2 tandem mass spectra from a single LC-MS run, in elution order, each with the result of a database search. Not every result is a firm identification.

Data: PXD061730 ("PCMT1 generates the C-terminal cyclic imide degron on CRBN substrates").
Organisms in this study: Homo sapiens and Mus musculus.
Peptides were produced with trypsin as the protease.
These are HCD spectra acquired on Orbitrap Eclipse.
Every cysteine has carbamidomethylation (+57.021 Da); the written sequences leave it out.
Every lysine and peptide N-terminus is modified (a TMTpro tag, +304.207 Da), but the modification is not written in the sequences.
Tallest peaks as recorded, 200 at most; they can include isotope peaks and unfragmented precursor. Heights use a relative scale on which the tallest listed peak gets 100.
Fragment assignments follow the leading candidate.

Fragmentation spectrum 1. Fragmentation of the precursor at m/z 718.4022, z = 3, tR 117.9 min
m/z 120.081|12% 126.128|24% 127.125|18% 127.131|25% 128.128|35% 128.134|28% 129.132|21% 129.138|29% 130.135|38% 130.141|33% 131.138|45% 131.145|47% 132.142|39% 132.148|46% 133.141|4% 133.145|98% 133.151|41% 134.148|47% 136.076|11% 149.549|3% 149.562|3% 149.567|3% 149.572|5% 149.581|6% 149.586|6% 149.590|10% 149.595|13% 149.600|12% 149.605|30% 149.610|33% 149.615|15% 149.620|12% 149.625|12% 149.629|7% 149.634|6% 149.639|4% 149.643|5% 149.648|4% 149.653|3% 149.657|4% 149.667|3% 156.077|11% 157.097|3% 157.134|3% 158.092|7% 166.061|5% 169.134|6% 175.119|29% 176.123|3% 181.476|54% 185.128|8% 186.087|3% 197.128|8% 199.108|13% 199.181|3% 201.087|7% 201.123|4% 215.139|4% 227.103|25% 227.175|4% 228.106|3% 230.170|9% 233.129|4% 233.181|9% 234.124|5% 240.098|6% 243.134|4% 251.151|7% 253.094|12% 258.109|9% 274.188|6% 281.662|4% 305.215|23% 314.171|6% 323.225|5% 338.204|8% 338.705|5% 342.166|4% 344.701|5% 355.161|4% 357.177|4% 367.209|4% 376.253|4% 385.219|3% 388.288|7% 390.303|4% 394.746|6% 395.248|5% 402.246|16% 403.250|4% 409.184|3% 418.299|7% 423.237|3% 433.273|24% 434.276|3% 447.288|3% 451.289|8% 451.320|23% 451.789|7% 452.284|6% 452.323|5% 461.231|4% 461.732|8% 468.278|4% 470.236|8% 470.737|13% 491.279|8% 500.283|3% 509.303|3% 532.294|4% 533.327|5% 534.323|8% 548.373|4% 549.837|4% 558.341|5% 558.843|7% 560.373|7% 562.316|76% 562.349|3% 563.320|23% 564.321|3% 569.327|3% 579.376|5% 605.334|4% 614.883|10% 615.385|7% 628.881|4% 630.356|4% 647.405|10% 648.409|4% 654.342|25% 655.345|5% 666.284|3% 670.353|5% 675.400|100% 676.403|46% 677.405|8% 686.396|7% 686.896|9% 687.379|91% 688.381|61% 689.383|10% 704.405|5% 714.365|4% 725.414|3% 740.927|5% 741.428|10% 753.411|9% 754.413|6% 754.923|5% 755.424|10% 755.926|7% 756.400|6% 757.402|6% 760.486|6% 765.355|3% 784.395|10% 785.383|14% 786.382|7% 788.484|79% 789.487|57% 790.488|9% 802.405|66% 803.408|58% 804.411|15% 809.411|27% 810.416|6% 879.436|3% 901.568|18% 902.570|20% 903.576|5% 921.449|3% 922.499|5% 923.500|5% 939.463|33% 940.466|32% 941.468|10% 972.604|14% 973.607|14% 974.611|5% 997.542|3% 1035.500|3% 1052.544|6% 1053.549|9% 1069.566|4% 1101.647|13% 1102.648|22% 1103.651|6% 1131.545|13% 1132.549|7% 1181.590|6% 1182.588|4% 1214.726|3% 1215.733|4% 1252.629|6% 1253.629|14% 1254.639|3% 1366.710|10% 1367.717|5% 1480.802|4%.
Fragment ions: 175.119 (y1 +R); 274.188 (y2 +V); 402.246 (y3 +Q); 630.356 (y5 +VE); 687.379 (y6 +G); 802.405 (y7 +N(deam)); 939.463 (y8 +H); 470.236 (y8²⁺); 1052.544 (y9 +I); 1181.590 (y10 +E); 1252.629 (y11 +A); 433.273 (b1 +Q); 562.316 (b2 +E); 675.400 (b3 +L); 788.484 (b4 +I); 901.568 (b5 +L); 972.604 (b6 +A); 1101.647 (b7 +E); 1214.726 (b8 +I); 158.092 (y1-NH3); 385.219 (y3-NH3); 670.353 (y6-NH3); 784.395 (y7-H2O); 785.383 (y7-NH3); 921.449 (y8-H2O); 461.231 (y8-H2O²⁺); 753.411 (b11-H2O²⁺); 534.323 (a2); 647.405 (a3); 760.486 (a4); 157.097 (internal GV); 157.134 (internal LA-CO); 185.128 (internal LA); 199.181 (internal LI-CO); 201.087 (internal AE); 215.139 (internal EL-CO); 227.175 (internal LI); 240.098 (internal EQ-H2O); 243.134 (internal EL); 251.151 (internal IH); 253.094 (internal HN(deam)); 258.109 (internal EQ); 314.171 (internal LAE); 357.177 (internal VEQ); 409.184 (internal HN(deam)GV); 305.215 (intact tag); 126.128 (tag reporter); 127.125 (tag reporter); 127.131 (tag reporter); 128.128 (tag reporter); 128.134 (tag reporter); 129.132 (tag reporter); 129.138 (tag reporter); 130.135 (tag reporter); 130.141 (tag reporter); 131.138 (tag reporter); 131.145 (tag reporter); 132.142 (tag reporter); 132.148 (tag reporter); 133.141 (tag reporter); 133.145 (tag reporter); 133.151 (tag reporter); 134.148 (tag reporter); 176.123 (y1 13C); 403.250 (y3 13C); 434.276 (b1 13C); 563.320 (b2 13C); 564.321 (b2 13C2); 648.409 (a3 13C); 676.403 (b3 13C); 677.405 (b3 13C2); 688.381 (y6 13C); 689.383 (y6 13C2); 786.382 (y7-NH3 13C); 789.487 (b4 13C); 790.488 (b4 13C2); 803.408 (y7 13C); 804.411 (y7 13C2); 902.570 (b5 13C); 903.576 (b5 13C2); 940.466 (y8 13C); 941.468 (y8 13C2); 973.607 (b6 13C); 974.611 (b6 13C2); 1182.588 (y10 13C); 1215.733 (b8 13C)
What it could be:
#1 QELILAEIHN(deam)GVEQVR (confidence 0.99)

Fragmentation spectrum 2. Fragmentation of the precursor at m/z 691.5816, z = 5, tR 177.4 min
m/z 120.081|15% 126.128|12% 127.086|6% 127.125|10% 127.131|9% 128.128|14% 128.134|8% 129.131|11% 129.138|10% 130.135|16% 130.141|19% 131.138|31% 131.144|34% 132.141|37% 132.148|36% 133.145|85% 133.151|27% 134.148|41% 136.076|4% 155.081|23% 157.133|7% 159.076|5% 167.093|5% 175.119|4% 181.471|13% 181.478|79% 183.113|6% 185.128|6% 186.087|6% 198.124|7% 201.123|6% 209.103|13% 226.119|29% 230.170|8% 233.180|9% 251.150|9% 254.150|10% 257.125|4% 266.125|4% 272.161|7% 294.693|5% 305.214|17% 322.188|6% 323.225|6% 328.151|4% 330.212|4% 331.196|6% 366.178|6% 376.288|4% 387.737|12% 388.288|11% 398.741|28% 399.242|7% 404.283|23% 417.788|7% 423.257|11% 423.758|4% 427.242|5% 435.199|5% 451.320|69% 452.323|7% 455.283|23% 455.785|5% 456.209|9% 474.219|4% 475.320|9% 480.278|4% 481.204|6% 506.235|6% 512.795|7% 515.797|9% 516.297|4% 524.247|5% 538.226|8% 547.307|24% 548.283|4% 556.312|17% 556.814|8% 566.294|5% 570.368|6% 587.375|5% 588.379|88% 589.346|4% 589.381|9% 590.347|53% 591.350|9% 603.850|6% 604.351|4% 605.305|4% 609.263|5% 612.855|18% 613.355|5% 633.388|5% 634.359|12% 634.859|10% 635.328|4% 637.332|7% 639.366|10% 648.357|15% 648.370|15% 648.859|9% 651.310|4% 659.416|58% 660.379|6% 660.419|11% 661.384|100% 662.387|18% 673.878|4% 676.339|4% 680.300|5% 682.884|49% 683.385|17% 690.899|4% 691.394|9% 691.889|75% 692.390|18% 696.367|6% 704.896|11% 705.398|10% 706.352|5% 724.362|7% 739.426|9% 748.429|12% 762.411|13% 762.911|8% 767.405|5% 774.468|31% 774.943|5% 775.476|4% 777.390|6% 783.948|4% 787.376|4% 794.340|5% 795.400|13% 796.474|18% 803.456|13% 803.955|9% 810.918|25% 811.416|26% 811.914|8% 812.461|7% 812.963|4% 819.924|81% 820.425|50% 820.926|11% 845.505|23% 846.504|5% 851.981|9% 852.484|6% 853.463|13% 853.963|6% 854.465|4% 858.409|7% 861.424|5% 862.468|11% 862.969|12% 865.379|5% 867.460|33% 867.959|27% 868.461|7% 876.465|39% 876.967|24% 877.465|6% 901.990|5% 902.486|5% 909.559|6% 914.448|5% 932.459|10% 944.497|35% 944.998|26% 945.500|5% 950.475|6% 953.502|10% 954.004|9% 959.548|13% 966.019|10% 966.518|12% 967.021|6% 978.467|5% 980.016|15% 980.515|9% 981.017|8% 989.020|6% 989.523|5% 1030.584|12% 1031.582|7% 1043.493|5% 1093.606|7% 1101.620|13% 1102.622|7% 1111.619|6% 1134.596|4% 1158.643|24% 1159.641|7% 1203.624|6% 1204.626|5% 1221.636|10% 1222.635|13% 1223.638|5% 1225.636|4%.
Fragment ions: 451.320 (y1 +K); 588.379 (y2 +H); 294.693 (y2²⁺); 659.416 (y3 +A); 330.212 (y3²⁺); 796.474 (y4 +H); 398.741 (y4²⁺); 909.559 (y5 +L); 455.283 (y5²⁺); 512.795 (y6²⁺ +D); 1111.619 (y7 +S); 556.312 (y7²⁺); 612.855 (y8²⁺ +L); 648.370 (y9²⁺ +A); 682.884 (y10²⁺ +S(-h2o)); 739.426 (y11²⁺ +L); 774.943 (y12²⁺ +A); 803.456 (y13²⁺ +G); 851.981 (y14²⁺ +P); 404.283 (b1 +V); 475.320 (b2 +A); 590.347 (b3 +D); 661.384 (b4 +A); 774.468 (b5 +L); 845.505 (b6 +A); 959.548 (b7 +N); 1030.584 (b8 +A); 1101.620 (b9 +A); 1158.643 (b10 +G); 648.357 (b11²⁺ +H); 704.896 (b12²⁺ +L); 762.411 (b13²⁺ +D); 819.924 (b14²⁺ +D); 876.465 (b15²⁺ +L); 953.502 (b17²⁺ +PG); 989.020 (b18²⁺ +A); 570.368 (y2-H2O); 1093.606 (y7-H2O); 547.307 (y7-H2O²⁺); 603.850 (y8-H2O²⁺); 639.366 (y9-H2O²⁺); 673.878 (y10-H2O²⁺); 810.918 (b14-H2O²⁺); 867.460 (b15-H2O²⁺); 944.497 (b17-H2O²⁺); 980.016 (b18-H2O²⁺); 376.288 (a1); 633.388 (a4); 127.086 (internal PG-CO); 155.081 (internal PG); 157.133 (internal AL-CO); 183.113 (internal LS(-h2o)); 185.128 (internal AL); 186.087 (internal AN); 201.123 (internal LS); 209.103 (internal HA); 226.119 (internal PGA); 251.150 (internal HL); 254.150 (internal ALS(-h2o)); 257.125 (internal ANA); 266.125 (internal AGH); 272.161 (internal ALS); 322.188 (internal LHA); 366.178 (internal HLD); 481.204 (internal HLDD); 305.214 (intact tag); 126.128 (tag reporter); 127.125 (tag reporter); 127.131 (tag reporter); 128.128 (tag reporter); 128.134 (tag reporter); 129.131 (tag reporter); 129.138 (tag reporter); 130.135 (tag reporter); 130.141 (tag reporter); 131.138 (tag reporter); 131.144 (tag reporter); 132.141 (tag reporter); 132.148 (tag reporter); 133.145 (tag reporter); 133.151 (tag reporter); 134.148 (tag reporter); 399.242 (y4²⁺ 13C); 452.323 (y1 13C); 455.785 (y5²⁺ 13C); 556.814 (y7²⁺ 13C); 589.381 (y2 13C); 591.350 (b3 13C); 604.351 (y8-H2O²⁺ 13C); 613.355 (y8²⁺ 13C); 648.859 (b11²⁺ 13C); 660.419 (y3 13C); 662.387 (b4 13C); 683.385 (y10²⁺ 13C); 705.398 (b12²⁺ 13C); 762.911 (b13²⁺ 13C); 775.476 (b5 13C); 803.955 (y13²⁺ 13C); 811.416 (b14-H2O²⁺ 13C); 811.914 (b14-H2O²⁺ 13C2); 820.425 (b14²⁺ 13C); 820.926 (b14²⁺ 13C2); 846.504 (b6 13C); 852.484 (y14²⁺ 13C); 867.959 (b15-H2O²⁺ 13C); 868.461 (b15-H2O²⁺ 13C2); 876.967 (b15²⁺ 13C); 877.465 (b15²⁺ 13C2); 944.998 (b17-H2O²⁺ 13C); 945.500 (b17-H2O²⁺ 13C2); 954.004 (b17²⁺ 13C); 980.515 (b18-H2O²⁺ 13C); 981.017 (b18-H2O²⁺ 13C2); 989.523 (b18²⁺ 13C); 1031.582 (b8 13C); 1102.622 (b9 13C); 1159.641 (b10 13C)
What it could be:
#1 VADALANAAGHLDDLPGALS(-h2o)ALSDLHAHK (confidence 0.70)
#2 VADALANAAGHLDDLPGALSALS(-h2o)DLHAHK (confidence 0.15)